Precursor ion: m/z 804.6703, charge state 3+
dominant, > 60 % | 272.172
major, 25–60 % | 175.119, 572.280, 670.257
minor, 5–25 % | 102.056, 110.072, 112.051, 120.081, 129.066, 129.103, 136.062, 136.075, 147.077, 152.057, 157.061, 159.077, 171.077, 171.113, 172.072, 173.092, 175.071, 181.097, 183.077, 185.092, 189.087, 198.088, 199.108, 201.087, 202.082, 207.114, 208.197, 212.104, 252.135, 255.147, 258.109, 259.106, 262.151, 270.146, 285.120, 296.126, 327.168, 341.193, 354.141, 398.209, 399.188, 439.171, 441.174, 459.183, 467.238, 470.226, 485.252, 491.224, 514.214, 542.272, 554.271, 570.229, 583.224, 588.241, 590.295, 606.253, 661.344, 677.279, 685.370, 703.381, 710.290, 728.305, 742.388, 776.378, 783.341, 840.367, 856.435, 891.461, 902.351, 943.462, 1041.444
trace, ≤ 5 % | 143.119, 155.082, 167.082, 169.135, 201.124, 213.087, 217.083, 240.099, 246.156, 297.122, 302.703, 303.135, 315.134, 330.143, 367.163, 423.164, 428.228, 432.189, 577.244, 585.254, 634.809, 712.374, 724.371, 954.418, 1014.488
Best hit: SSTGGSFYDPTAEASNGISGSS(+79.97)PR
Match probability: 0.98
Other contenders: none
PTMs: phosphorylation on S22 | Chemical formula: C96H147N28O43P | Mass error: -1.0 ppm | Bonds covered: 10 of 23 | Residues the ladder does not order: T3-D9, P10-A14, S15-N16, G20-S21
Fragment ions:
* 175.12 = y1
* 272.17 = y2
* 439.17 = y3
* 583.22 = y5
* 670.26 = y6
* 783.34 = y7
* 840.37 = y8
* 1041.44 = y10
* 175.07 = b2
* 902.35 = b9
* 255.15 = y2-NH3
* 341.19 = y3-H3PO4
* 428.23 = y4-H3PO4
* 485.25 = y5-H3PO4
* 572.28 = y6-H3PO4
* 685.37 = y7-H3PO4
* 742.39 = y8-H3PO4
* 856.44 = y9-H3PO4
* 943.46 = y10-H3PO4
* 157.06 = b2-H2O
* 258.11 = b3-H2O
* 315.13 = b4-H2O
* 459.18 = b6-H2O
* 606.25 = b7-H2O
* 147.08 = a2
* 143.12 = internal GI-CO
* 155.08 = internal TA-H2O
* 159.08 = internal TG
* 171.08 = internal ST-H2O
* 171.11 = internal GI
* 172.07 = internal NG
* 173.09 = internal TA
* 181.10 = internal PT-H2O
* 183.08 = internal AE-H2O
* 185.09 = internal DP-CO
* 189.09 = internal ST
* 199.11 = internal PT
* 201.09 = internal AE
* 201.12 = internal IS
* 202.08 = internal SN
* 213.09 = internal DP
* 252.14 = internal PTA-H2O
* 259.11 = internal SNG
* 270.15 = internal PTA
* 303.14 = internal STGG
* 330.14 = internal ASNG
* 399.19 = internal PTAE
* 470.23 = internal PTAEA
* 102.06 = imm E
* 120.08 = imm F
* 136.08 = imm Y

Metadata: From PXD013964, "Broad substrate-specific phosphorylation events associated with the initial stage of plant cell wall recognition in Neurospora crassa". The biological material was derived from Neurospora crassa. Recorded for this sample: strain: FGSC 2489; genotype: wild type; medium: Vogel's salts, pre-grown on 2% sucrose; treatment: D-xylose; dose: 2 mM; time: 2 minute; extract: IMAC phosphopeptide enrichment. The instrument used was Q Exactive.